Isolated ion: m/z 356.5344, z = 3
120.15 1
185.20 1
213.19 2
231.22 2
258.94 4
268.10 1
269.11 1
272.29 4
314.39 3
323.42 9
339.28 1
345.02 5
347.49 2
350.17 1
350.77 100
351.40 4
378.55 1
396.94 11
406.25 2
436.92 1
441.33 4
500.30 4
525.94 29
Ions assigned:
| m/z | ion |
|---|---|
| 323.42 | y5++ |
| 396.94 | y6++ |
| 350.77 | precursor-H2O+++ |
Suggested sequence: QFFEQIKK
Reliability: 90%
Chemical formula: C51H78N12O13
Precursor error: +0.2 ppm
Matched intensity: 62%
Backbone bonds with an ion: 2 of 7
Measured neutral mass: 1066.581 Da
Stretches of unproven order: Q1-F2, E4-K8

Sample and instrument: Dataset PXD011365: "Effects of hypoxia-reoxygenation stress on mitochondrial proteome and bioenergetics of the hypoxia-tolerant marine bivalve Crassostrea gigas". Material from Magallana gigas was analysed. Sample conditions: material: gill mitochondria; extract: phosphoprotein-enriched mitochondrial proteins. Proteins were digested with trypsin. Dissociation method: CID. MS2 resolution: low (0.5 m/z tolerance).